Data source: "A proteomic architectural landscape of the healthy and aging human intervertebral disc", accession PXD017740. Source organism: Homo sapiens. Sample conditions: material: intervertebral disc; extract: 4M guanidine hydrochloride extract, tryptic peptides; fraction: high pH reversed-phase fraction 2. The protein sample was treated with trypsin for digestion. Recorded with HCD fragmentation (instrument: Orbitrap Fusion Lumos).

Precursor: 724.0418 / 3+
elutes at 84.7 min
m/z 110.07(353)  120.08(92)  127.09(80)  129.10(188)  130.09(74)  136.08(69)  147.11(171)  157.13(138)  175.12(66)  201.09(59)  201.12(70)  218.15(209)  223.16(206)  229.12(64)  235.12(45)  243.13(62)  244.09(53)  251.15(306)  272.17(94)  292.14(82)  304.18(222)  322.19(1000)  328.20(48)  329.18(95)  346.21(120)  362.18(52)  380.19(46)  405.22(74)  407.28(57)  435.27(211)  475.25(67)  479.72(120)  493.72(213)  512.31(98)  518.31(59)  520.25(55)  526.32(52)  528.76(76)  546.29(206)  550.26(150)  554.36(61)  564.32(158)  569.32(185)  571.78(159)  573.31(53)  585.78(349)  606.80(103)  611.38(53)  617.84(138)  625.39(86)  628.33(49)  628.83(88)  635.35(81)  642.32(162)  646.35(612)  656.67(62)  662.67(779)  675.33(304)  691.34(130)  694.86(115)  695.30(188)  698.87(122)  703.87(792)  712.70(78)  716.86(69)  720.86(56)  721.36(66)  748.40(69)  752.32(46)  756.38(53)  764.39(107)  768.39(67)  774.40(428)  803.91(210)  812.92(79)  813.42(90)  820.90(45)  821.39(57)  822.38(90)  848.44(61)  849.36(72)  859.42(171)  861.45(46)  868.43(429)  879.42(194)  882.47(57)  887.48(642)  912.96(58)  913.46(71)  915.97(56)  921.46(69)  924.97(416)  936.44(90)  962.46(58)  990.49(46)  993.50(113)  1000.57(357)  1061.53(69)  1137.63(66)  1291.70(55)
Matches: {"AIHIQ[Deamidated]AEN[Deamidated]GPHLLVEAEQAK": 0.99}
Modified residues: deamidation on Q5 and deamidation on N8 | Formula: C95H152N26O32 | Calculated monoisotopic mass: 2169.1066 Da | Error: -1.4 ppm | Bonds covered: 18 of 19 | Source protein: Hyaluronan and proteoglycan link protein 1 (HAPLN1, P10915) | Organism: Homo sapiens | Neutral mass: 2169.104 Da
Ion assignments: imm H 110.07, y1-H2O+ 129.10, y1-NH3+ 130.09, y1+ 147.11, a2+ 157.13, int. Q[Deamidated]A 201.09, y2-NH3+ 201.12, y2+ 218.15, int. IH-CO 223.16, int. VE 229.12, int. PH 235.12, int. IQ[Deamidated] 243.13, int. IH 251.15, int. GPH 292.14, b3-H2O+ 304.18, b3+ 322.19, y3-H2O+ 328.20, y3-NH3+ 329.18, y3+ 346.21, int. HIQ[Deamidated] 380.19, int. GPHL 405.22, a4+ 407.28, b4+ 435.27, y4+ 475.25, y5+ 546.29, b5+ 564.32, y10++ 569.32, b11++ 585.78, y11++ 617.84, b6+ 635.35, b12++ 642.32, y12++ 646.35, y18+++ 662.67, y6+ 675.33, y13-H2O++ 694.86, b13++ 698.87, y13++ 703.87, b14++ 748.40, b7+ 764.39, y14++ 768.39, y7+ 774.40, y15++ 803.91, b15++ 812.92, b15++ M+1 813.42, b16++ 848.44, y16-H2O++ 859.42, y16++ 868.43, b8+ 879.42, y8+ 887.48, b17++ 912.96, b17++ M+1 913.46, y17-H2O++ 915.97, y17++ 924.97, b9+ 936.44, y18++ 993.50, y9+ 1000.57, y10+ 1137.63, y12+ 1291.70